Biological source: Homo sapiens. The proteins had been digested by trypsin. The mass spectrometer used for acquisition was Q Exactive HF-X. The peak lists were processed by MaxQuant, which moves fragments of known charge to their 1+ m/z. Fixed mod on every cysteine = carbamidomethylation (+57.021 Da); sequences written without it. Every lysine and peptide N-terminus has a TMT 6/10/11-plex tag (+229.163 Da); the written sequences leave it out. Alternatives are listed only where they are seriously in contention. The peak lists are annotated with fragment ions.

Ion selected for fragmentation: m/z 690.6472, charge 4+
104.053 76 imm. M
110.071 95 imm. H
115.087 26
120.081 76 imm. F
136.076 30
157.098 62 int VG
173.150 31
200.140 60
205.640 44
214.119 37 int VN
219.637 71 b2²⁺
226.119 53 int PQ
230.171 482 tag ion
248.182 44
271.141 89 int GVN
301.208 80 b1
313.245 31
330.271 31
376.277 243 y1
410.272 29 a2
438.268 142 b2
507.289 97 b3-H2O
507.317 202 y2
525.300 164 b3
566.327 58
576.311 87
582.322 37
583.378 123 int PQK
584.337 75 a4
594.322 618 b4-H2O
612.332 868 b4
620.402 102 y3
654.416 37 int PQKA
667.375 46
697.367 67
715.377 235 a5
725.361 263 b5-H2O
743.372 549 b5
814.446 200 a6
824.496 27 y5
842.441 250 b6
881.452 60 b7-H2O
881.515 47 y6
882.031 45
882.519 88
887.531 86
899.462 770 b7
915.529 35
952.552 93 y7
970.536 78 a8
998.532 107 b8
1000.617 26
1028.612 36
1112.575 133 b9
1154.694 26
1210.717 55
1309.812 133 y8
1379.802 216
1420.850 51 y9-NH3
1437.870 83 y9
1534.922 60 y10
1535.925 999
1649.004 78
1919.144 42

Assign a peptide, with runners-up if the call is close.
- AHSSMVGVNLPQKAGGFLMK: 99%